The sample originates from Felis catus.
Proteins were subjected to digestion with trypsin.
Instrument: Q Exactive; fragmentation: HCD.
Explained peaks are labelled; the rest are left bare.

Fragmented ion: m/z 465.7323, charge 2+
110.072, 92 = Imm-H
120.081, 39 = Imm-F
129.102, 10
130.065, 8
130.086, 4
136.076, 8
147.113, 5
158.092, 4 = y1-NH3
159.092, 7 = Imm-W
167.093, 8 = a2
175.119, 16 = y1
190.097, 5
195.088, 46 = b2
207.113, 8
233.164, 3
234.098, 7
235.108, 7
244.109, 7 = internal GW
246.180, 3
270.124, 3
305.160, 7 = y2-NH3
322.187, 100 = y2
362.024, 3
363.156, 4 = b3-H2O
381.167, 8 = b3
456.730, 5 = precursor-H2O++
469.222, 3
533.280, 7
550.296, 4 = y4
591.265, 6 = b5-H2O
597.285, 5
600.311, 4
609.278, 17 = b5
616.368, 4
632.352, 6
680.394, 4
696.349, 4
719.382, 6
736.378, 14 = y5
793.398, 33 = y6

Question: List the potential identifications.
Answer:
1. HGWLDFR [secure, 99%]

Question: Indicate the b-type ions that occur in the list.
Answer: b2, b3 and b5.